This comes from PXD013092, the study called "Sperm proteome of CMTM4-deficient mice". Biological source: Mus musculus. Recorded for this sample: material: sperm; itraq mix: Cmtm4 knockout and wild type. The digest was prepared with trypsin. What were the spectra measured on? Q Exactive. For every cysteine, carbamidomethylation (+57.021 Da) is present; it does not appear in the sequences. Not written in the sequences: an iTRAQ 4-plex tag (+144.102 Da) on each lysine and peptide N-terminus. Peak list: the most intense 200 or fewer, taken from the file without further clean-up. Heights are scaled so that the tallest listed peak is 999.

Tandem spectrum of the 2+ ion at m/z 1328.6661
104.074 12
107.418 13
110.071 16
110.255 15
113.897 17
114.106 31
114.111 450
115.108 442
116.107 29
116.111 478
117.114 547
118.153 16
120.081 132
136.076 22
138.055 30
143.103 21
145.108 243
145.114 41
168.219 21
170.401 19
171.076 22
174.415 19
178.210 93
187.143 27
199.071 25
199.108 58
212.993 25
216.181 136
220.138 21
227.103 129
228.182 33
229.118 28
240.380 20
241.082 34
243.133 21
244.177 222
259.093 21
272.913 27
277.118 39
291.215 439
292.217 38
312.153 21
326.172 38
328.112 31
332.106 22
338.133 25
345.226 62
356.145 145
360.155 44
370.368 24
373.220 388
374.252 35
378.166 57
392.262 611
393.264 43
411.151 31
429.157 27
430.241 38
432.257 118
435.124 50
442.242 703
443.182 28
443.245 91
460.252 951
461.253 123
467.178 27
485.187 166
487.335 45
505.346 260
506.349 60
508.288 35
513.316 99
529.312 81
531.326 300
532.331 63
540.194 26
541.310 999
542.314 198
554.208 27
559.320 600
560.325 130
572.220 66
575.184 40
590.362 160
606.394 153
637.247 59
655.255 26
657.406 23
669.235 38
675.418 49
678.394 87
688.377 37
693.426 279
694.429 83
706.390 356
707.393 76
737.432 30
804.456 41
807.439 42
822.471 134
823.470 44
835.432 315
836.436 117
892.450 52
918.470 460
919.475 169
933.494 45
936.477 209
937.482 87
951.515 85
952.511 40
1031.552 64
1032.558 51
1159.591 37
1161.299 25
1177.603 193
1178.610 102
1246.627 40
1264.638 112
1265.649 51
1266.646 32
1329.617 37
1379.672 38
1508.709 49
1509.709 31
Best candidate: VESVFETLVEDSPEEESTLTK, probability 0.99
Modified residues: only the fixed ones; Chemical formula: C110[13C]6H186N24[15N]2O44; Calculated monoisotopic mass: 2655.3258 Da; Cleavages seen: 18 of 20; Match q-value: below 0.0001; Source protein: Hypoxia up-regulated protein 1 (Hyou1, Q9JKR6); Protein positions: 556-576
Fragment ions:
y1	291.215
y2	392.262
y3	505.346
y4	606.394
y5	693.426
y6	822.471
y7	951.515
y9	1177.603
y10	1264.638
y11	1379.672
y12	1508.709
b1	244.177
b2	373.220
b3	460.252
b4	559.320
b5	706.390
b6	835.432
b7	936.477
y2-H2O	374.252
y3-H2O	487.335
y5-H2O	675.418
y6-H2O	804.456
y7-H2O	933.494
y9-H2O	1159.591
y10-H2O	1246.627
b3-H2O	442.242
b4-H2O	541.310
b5-H2O	688.377
b7-H2O	918.470
b8-H2O	1031.552
a1	216.181
a2	345.226
a3	432.257
a4	531.326
a5	678.394
a6	807.439
PE-CO internal	199.108
PE internal	227.103
VE internal	229.118
EE-H2O internal	241.082
EE internal	259.093
FE internal	277.118
EDS internal	332.106
PEE-H2O internal	338.133
PEE internal	356.145
FET-H2O internal	360.155
FET internal	378.166
PEEE internal	485.187
PEEES internal	572.220
Imm-F	120.081
whole tag	145.108
reporter ion	114.106
reporter ion	114.111
reporter ion	115.108
reporter ion	116.107
reporter ion	116.111
reporter ion	117.114
y1 iso1	292.217
y2 iso1	393.264
b3-H2O iso1	443.245
b3 iso1	461.253
y3 iso1	506.349
a4 iso1	532.331
b4-H2O iso1	542.314
b4 iso1	560.325
y5 iso1	694.429
b5 iso1	707.393
y6 iso1	823.470
b6 iso1	836.436
b7-H2O iso1	919.475
b7 iso1	937.482
y7 iso1	952.511
b8-H2O iso1	1032.558
y9 iso1	1178.610
y10 iso1	1265.649
y10 iso2	1266.646
y12 iso1	1509.709